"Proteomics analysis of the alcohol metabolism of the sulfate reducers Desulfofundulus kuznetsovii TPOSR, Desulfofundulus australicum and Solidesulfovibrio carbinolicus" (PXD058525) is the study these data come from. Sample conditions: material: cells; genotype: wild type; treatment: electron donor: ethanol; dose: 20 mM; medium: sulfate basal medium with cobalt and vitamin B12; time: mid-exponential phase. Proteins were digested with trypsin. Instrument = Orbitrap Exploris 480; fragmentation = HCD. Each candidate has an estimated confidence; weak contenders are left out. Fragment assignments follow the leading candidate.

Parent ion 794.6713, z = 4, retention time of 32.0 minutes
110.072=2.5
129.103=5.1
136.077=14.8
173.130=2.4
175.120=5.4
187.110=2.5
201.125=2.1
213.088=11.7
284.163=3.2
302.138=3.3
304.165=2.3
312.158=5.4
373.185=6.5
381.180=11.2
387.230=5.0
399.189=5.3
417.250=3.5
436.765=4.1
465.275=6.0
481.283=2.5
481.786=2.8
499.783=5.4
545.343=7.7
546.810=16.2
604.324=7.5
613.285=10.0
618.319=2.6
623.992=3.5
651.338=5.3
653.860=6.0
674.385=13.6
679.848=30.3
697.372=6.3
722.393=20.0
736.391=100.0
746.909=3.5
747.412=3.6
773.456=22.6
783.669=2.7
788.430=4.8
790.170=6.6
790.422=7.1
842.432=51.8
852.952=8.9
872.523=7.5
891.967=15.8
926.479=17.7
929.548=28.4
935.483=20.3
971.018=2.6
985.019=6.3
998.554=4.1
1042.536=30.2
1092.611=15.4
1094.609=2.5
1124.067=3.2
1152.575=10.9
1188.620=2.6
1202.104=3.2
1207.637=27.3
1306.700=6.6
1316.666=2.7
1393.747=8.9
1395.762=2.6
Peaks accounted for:
y1	175.12
y2	304.17
y3	417.25
y4	545.34
y5	674.39
y6	773.46
y6²⁺	387.23
y7	872.52
y7²⁺	436.77
y8	929.55
y8²⁺	465.28
y9	1092.61
y9²⁺	546.81
y10	1207.64
y10²⁺	604.32
y11	1306.70
y11²⁺	653.86
y12	1393.75
y12²⁺	697.37
y13²⁺	746.91
y15²⁺	852.95
b3	373.19
b12²⁺	651.34
b13²⁺	679.85
b14²⁺	736.39
b16²⁺	842.43
b17²⁺	891.97
b18²⁺	935.48
b18³⁺	623.99
b19²⁺	985.02
b20²⁺	1042.54
b21²⁺	1124.07
b22²⁺	1152.58
b23²⁺	1202.10
b18-H2O²⁺	926.48
parent-H2O⁴⁺	790.17
parent-NH3⁴⁺	790.42
int. VS	187.11
int. PD	213.09
int. DVS	302.14
int. PDV	312.16
int. PDVS	399.19
int. PDVSVD	613.29
imm Y	136.08
y13²⁺ M+1	747.41
Match: TRDERPLAAGYAGIPDVSVDYGVVEKLER (very strong)
PTMs: none; Elemental formula: C139H223N39O46; Theoretical neutral mass: 3174.6309 Da; Matched intensity: 87%; Cleavages seen: 17 of 28; Source protein: mannose-1-phosphate guanylyltransferase (C3Y92_08215, A0A4P6HK04); Position in protein: 233-261; Observed mass: 3174.656 Da